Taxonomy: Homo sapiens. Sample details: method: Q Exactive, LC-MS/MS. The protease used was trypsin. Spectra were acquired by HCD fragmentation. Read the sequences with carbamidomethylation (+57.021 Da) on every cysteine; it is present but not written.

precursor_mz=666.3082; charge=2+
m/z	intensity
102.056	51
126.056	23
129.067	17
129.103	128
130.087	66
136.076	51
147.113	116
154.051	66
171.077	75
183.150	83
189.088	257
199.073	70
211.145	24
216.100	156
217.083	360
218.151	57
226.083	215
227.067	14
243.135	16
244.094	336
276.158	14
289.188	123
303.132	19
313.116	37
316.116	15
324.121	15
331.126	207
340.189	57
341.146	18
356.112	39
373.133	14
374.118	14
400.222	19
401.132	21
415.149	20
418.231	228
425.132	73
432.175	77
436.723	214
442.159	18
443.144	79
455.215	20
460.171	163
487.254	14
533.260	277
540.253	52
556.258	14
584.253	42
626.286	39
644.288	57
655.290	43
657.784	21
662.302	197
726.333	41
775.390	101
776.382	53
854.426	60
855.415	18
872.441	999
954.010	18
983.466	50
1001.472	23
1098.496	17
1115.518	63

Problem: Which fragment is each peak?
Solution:
147.113,y1
218.151,y2
289.188,y3
418.231,y4
533.260,y5
662.302,y6
775.390,y7
872.441,y8
436.723,y8++
1115.518,y10
217.083,b2
331.126,b3
460.171,b4
129.103,y1-H2O
130.087,y1-NH3
400.222,y4-H2O
644.288,y6-H2O
854.426,y8-H2O
855.415,y8-NH3
983.466,y9-H2O
1098.496,y10-NH3
199.073,b2-H2O
313.116,b3-H2O
442.159,b4-H2O
443.144,b4-NH3
189.088,a2
303.132,a3
432.175,a4
657.784,precursor-NH3++
183.150,internal-PI-CO
211.145,internal-PI
216.100,internal-EN-CO
226.083,internal-EN-H2O
243.135,internal-IE
244.094,internal-EN
316.116,internal-N(+0.98)EA
340.189,internal-EPI
341.146,internal-NEP
356.112,internal-EN(+0.98)E-H2O
374.118,internal-EN(+0.98)E
455.215,internal-PIEN(+0.98)
102.056,immonium E

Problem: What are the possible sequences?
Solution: SENEPIEN(+0.98)EAAK [99%]

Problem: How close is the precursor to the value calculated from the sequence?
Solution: The mass error is +9.7 ppm, as the calculated m/z is 666.3017.